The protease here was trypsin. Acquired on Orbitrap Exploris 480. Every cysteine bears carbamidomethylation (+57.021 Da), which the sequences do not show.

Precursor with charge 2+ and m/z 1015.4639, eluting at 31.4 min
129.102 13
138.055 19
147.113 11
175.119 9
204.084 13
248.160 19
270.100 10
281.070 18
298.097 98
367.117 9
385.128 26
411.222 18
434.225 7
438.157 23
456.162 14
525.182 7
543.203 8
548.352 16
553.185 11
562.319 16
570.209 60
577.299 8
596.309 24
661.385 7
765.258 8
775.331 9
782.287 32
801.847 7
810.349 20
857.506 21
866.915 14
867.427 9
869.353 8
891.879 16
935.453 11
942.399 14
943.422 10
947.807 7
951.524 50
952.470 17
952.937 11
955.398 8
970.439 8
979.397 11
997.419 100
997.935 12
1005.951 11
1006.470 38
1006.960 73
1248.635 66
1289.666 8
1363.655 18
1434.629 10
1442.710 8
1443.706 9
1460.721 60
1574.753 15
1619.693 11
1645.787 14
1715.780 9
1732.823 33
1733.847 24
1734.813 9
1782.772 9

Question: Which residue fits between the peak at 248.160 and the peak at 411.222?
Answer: A gap of 163.062 fits tyrosine (Y), residue mass 163.063.

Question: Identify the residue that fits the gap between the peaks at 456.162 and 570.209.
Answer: The gap equals 114.047 and corresponds to asparagine (N), which has a residue mass of 114.043.

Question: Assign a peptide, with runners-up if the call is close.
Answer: CHSANPN[Deamidated]GRYYIGGAYTK
Confidence: 0.99

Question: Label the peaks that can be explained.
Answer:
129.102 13 y1-H2O
138.055 19 ?
147.113 11 y1
175.119 9 ?
204.084 13 ?
248.160 19 y2
270.100 10 a2
281.070 18 ?
298.097 98 b2
367.117 9 b3-H2O
385.128 26 b3
411.222 18 y3
434.225 7 ?
438.157 23 b4-H2O
456.162 14 b4
525.182 7 ?
543.203 8 ?
548.352 16 ?
553.185 11 b5-NH3
562.319 16 ?
570.209 60 b5
577.299 8 ?
596.309 24 y6
661.385 7 ?
765.258 8 b7-NH3
775.331 9 ?
782.287 32 b7
801.847 7 b15-NH3++
810.349 20 b15++
857.506 21 ?
866.915 14 y16++
867.427 9 ?
869.353 8 ?
891.879 16 b16++
935.453 11 y17++
942.399 14 b17++
943.422 10 ?
947.807 7 ?
951.524 50 ?
952.470 17 ?
952.937 11 ?
955.398 8 ?
970.439 8 ?
979.397 11 ?
997.419 100 ?
997.935 12 ?
1005.951 11 ?
1006.470 38 precursor-H2O++
1006.960 73 precursor-NH3++
1248.635 66 y11
1289.666 8 ?
1363.655 18 y12
1434.629 10 b12
1442.710 8 y13-H2O
1443.706 9 y13-NH3
1460.721 60 y13
1574.753 15 y14
1619.693 11 b15
1645.787 14 y15
1715.780 9 y16-NH3
1732.823 33 y16
1733.847 24 ?
1734.813 9 ?
1782.772 9 b16